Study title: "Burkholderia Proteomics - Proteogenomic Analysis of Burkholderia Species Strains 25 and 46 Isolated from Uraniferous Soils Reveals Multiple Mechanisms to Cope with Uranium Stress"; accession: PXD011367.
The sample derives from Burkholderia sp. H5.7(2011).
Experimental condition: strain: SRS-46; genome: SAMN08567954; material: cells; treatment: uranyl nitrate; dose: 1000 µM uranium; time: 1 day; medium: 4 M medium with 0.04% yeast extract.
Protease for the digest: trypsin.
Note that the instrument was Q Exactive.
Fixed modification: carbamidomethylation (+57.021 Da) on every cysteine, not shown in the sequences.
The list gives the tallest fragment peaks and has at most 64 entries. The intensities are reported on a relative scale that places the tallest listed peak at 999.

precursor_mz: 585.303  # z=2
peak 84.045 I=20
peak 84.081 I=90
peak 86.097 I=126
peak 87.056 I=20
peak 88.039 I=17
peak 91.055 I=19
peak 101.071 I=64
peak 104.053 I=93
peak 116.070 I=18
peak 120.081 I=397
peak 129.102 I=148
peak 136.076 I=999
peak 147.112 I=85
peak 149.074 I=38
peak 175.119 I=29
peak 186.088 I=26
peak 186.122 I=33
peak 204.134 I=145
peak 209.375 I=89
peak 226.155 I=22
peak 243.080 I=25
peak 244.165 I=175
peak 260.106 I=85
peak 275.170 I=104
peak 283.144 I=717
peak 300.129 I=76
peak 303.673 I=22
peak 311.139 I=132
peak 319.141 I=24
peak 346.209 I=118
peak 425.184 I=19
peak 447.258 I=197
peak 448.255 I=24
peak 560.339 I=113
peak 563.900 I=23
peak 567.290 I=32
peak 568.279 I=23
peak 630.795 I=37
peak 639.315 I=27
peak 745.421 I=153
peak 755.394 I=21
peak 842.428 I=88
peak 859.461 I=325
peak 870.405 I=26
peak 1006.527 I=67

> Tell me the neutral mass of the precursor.
Multiplying (m/z − 1.00728) by 2 gives a neutral mass of 1168.591 Da.

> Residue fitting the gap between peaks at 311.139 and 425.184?
The gap amounts to 114.045; the matching residue is asparagine (N) at residue mass 114.043.

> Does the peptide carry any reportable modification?
No reportable modification.

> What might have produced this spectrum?
YFNGQITAAGK - very high, 99%

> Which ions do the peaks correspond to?
imm(Y) = 136.076 | a2 = 283.144 | imm(F) = 120.081 | y9 = 859.461 | y5 = 447.258 | y8 = 745.421 | y1-H2O = 129.102 | y2 = 204.134 | b2 = 311.139 | imm(L/I) = 86.097 | y4 = 346.209 | y6 = 560.339 | y3 = 275.170 | imm(K-NH3) = 84.081 | y9-NH3 = 842.428 | y1 = 147.112 | int(NGQ) = 300.129 | y10 = 1006.527 | imm(Q) = 101.071 | y2-H2O = 186.122 | int(GQ) = 186.088 | int(FNG) = 319.141 | imm(N) = 87.056 | imm(Q-NH3) = 84.045 | b3 = 425.184

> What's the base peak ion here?
Identity of m/z 136.076: imm(Y) - the immonium ion of tyrosine.

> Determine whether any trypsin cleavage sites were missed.
It has none.

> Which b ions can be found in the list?
b2 and b3.